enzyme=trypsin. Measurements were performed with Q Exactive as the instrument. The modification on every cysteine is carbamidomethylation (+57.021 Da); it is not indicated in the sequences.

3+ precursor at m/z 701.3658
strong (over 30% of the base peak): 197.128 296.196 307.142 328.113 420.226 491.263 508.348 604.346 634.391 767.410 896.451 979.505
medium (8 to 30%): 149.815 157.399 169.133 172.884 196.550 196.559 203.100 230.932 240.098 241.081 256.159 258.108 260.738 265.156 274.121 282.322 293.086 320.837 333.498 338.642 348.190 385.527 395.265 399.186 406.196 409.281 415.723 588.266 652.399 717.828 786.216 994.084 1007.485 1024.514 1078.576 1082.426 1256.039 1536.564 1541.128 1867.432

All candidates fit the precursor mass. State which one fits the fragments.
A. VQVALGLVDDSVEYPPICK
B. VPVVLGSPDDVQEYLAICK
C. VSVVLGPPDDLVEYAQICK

Select B (VPVVLGSPDDVQEYLAICK). In terms of matched b and y ions, the counts are 2 for A, 14 for B and 4 for C.

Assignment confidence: 98%
Ion assignments: y2 (307.14), b3 (296.20), b10 (979.51), y4 (491.26), y7 (896.45), b5 (508.35), b2 (197.13), internal-PDD (328.11), y3 (420.23), y5 (604.35), y6 (767.41), b7-H2O (634.39), y8-NH3 (1007.49), b7 (652.40), a2 (169.13), y8 (1024.51), b11 (1078.58), internal-YLA (348.19), b4 (395.27), internal-QE (258.11), internal-IC (274.12), internal-PVVL (409.28), internal-EYL (406.20), internal-QE-H2O (240.10)